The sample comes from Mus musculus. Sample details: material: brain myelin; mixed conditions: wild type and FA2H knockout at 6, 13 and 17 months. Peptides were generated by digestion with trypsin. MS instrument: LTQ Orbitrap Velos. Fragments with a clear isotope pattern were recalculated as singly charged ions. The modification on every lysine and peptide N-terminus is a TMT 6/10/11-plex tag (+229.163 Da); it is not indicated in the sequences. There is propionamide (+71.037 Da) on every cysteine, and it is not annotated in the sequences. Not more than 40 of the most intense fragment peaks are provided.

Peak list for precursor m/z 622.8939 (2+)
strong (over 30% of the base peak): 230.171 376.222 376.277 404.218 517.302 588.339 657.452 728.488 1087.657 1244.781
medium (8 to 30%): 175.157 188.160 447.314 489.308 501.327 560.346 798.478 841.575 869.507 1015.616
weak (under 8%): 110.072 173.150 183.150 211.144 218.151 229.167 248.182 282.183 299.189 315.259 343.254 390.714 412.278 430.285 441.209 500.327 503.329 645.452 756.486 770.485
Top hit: CLAPLAK, probability 95%
Modified residues: only the fixed ones | Theoretical neutral mass: 1243.7728 Da | Precursor error: +0.4 ppm | Cleavages seen: 5 of 6 | Precursor neutral mass: 1243.773 Da | Peptide ends: one end was not made by the enzyme
Fragment annotation:
m/z 376.277: y1
m/z 447.314: y2
m/z 657.452: y4
m/z 728.488: y5
m/z 841.575: y6
m/z 404.218: b1
m/z 517.302: b2
m/z 588.339: b3
m/z 798.478: b5
m/z 869.507: b6
m/z 430.285: y2-NH3
m/z 376.222: a1
m/z 489.308: a2
m/z 560.346: a3
m/z 770.485: a5
m/z 1244.781: prec
m/z 183.150: internal PL-CO
m/z 211.144: internal PL
m/z 282.183: internal LAP
m/z 230.171: tag ion